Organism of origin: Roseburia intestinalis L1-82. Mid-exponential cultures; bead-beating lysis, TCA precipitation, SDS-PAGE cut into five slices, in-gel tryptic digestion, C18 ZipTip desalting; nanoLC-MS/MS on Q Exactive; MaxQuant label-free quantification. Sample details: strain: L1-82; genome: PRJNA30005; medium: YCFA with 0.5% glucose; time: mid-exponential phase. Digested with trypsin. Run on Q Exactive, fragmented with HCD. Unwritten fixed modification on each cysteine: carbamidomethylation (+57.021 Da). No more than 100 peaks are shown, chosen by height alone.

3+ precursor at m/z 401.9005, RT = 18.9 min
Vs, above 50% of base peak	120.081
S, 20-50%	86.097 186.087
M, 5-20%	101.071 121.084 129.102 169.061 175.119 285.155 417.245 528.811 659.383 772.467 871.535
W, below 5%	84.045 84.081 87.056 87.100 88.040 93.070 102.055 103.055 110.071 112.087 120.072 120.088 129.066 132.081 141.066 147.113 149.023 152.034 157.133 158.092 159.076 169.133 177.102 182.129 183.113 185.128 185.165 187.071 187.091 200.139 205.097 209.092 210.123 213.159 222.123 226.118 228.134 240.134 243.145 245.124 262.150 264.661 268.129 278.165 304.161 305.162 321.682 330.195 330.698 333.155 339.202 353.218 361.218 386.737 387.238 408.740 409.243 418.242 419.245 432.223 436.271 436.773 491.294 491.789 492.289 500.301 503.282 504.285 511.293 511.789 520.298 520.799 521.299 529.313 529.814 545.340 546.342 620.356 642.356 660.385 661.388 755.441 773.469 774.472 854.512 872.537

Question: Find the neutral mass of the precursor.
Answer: Using (m/z − 1.00728) × 3, the mass is 1202.680 Da.

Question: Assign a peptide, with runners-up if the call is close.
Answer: FGQVINKLER
How sure: firm
Other possibilities: none in contention

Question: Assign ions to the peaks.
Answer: 84.045 imm E-H2O, 84.081 imm K-NH3, 86.097 imm L/I, 87.056 imm N, 87.100 imm L/I iso1, 101.071 imm Q, 102.055 imm E, 112.087 imm R-NH3, 120.081 imm F, 121.084 imm F iso1, 158.092 y1-NH3, 175.119 y1, 177.102 a2, 185.165 int. VI-CO, 186.087 int. GQ, 187.091 int. GQ iso1, 200.139 int. QV-CO, 205.097 b2, 213.159 int. VI, 228.134 int. QV, 243.145 int. NK, 264.661 y4-NH3++, 285.155 int. GQV, 304.161 y2, 305.162 y2 iso1, 321.682 y5-NH3++, 330.195 y5++, 330.698 y5++ iso1, 333.155 b3, 386.737 y6++, 387.238 y6++ iso1, 417.245 y3, 432.223 b4, 436.271 y7++, 436.773 y7++ iso1, 491.294 y8-H2O++, 491.789 y8-NH3++, 492.289 y8-NH3++ iso1, 500.301 y8++, 520.298 y9-NH3++, 520.799 y9-NH3++ iso1, 521.299 y9-NH3++ iso2, 528.811 y9++, 529.313 y9++ iso1, 529.814 y9++ iso2, 545.340 y4, 546.342 y4 iso1, 642.356 y5-NH3, 659.383 y5, 660.385 y5 iso1, 661.388 y5 iso2, 755.441 y6-NH3, 772.467 y6, 773.469 y6 iso1, 774.472 y6 iso2, 854.512 y7-NH3, 871.535 y7, 872.537 y7 iso1

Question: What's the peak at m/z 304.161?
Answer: m/z 304.161 corresponds to y2, i.e. the last 2 residues (ER), charge 1+.

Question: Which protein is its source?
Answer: Tail assembly chaperone (RIL182_02237, C7GBZ8), residues 39 to 48.